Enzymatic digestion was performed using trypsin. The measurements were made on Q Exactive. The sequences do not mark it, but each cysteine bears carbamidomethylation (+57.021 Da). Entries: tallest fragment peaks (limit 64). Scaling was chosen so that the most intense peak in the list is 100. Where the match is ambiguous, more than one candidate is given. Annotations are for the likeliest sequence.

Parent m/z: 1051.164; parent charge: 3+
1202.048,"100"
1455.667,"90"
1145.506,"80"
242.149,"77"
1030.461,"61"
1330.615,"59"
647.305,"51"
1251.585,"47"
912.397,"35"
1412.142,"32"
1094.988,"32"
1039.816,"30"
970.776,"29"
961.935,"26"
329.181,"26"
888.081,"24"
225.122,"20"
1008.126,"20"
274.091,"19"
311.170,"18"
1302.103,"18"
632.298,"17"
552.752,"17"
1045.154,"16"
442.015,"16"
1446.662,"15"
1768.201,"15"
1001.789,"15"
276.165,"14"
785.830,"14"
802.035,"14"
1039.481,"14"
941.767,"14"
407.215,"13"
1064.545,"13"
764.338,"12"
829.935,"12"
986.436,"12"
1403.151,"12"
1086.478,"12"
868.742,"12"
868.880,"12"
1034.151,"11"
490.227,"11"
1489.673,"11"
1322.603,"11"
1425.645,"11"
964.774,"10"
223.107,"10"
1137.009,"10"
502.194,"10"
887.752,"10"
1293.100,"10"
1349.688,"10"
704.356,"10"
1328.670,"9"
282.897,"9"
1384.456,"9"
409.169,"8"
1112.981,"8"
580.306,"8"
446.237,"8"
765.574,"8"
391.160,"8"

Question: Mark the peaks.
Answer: 647.305 is y7+ | 552.752 is y11++ | 868.880 is y17++ | 912.397 is y18++ | 961.935 is y19++ | 1030.461 is y20++ | 1094.988 is y21++ | 1145.506 is y22++ | 1202.048 is y23++ | 1251.585 is y24++ | 1302.103 is y25++ | 1330.615 is y26++ | 1412.142 is y27++ | 941.767 is y27+++ | 1455.667 is y28++ | 970.776 is y28+++ | 242.149 is b2+ | 329.181 is b3+ | 1328.670 is b12+ | 1403.151 is b27++ | 1086.478 is y11-H2O+ | 1293.100 is y25-H2O++ | 1446.662 is y28-H2O++ | 225.122 is b2-NH3+ | 311.170 is b3-H2O+ | 632.298 is b6-H2O+ | 1045.154 is parent-H2O+++ | 409.169 is internal SYGT

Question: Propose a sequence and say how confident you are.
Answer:
  LQSYGTVLTEHVSSTELSDRGEDASAAGDR: high